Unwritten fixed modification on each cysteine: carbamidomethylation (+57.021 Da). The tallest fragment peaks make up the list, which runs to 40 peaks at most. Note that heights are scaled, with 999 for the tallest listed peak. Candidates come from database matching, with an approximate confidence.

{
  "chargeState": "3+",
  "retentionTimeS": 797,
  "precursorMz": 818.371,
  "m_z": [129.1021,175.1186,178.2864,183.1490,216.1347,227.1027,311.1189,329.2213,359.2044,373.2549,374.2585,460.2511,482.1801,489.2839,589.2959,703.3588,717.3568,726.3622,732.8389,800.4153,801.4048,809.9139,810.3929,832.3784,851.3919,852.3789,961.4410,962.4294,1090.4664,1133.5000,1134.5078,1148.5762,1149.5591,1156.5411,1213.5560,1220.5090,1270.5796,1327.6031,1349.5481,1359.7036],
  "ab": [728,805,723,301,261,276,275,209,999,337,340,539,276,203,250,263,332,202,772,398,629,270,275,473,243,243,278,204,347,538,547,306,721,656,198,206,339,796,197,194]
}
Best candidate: SKLPEYSQTAEEEEDQETPSR
P(correct): 99%
Chemical formula: C101H157N27O44
Share of listed intensity explained: 28%
Bond coverage: 10 of 20
From protein: Apoptotic chromatin condensation inducer in the nucleus (Acin1, Q9JIX8)
Order not fixed by the main ion series: S1-K2, P4-E12, P19-S20
Identified fragments:
m/z 359.2044: y3
m/z 175.1186: y1
m/z 460.2511: y4
m/z 832.3784: y7
m/z 1090.4664: y9
m/z 717.3568: y6
m/z 961.4410: y8
m/z 216.1347: b2
m/z 589.2959: y5
m/z 329.2213: b3

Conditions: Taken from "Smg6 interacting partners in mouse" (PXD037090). The material is from Mus musculus. The sample: material: chromatoid body from testis; genotype: Smg6 germ-cell conditional knockout (Ngn3-Cre); extract: DDX4 immunoprecipitation (chromatoid body isolation). The protease used was trypsin. Fragmentation: HCD; instrument: LTQ Orbitrap Elite.